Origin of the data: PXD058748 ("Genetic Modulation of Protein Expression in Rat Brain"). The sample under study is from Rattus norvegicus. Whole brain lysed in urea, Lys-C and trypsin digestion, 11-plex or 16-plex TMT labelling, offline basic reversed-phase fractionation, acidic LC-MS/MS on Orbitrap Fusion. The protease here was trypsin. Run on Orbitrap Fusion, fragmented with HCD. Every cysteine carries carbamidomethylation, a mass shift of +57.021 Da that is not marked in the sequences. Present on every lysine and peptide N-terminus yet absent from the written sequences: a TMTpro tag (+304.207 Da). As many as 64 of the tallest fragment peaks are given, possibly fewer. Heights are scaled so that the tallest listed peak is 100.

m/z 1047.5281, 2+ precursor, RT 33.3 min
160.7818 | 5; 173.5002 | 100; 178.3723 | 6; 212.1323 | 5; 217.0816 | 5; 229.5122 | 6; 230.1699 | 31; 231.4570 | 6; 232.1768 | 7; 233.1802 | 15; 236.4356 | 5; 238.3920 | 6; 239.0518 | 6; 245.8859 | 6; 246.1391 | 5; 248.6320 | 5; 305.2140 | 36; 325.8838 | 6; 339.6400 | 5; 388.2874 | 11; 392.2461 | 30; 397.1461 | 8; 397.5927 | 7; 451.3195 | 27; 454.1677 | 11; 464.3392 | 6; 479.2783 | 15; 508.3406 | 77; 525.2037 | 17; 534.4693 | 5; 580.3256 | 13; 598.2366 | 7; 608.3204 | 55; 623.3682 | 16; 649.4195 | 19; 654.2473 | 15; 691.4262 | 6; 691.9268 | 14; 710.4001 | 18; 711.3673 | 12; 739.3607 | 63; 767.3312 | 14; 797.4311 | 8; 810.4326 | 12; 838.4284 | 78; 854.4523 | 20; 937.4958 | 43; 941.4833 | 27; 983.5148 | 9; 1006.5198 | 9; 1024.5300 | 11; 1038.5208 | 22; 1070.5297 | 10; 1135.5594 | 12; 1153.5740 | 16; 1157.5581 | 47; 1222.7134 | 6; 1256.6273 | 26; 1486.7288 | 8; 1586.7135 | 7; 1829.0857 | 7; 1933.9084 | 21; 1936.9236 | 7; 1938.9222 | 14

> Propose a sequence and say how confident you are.
SSEMVVSESGSSDGK (confident)

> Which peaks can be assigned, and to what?
y_1 451.32
y_2 508.34
y_3 623.37
y_4 710.40
y_5 797.43
y_6 854.45
y_7 941.48
y_8 1070.53
y_9 1157.56
y_10 1256.63
y_12 1486.73
b_1 392.25
b_2 479.28
b_3 608.32
b_4 739.36
b_5 838.43
b_6 937.50
b_7 1024.53
b_8 1153.57
b_13 1586.71
b_7-H2O 1006.52
b_8-H2O 1135.56
a_3 580.33
a_4 711.37
a_5 810.43
p-H2O²⁺ 1038.52
internal-SE 217.08
whole tag 305.21

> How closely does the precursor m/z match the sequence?
Taking 1047.5295 as the calculated m/z, the error equals -1.3 ppm.

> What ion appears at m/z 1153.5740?
At m/z 1153.5740 the ion is b_8, which denotes the first 8 residues (SSEMVVSE), charge 1+.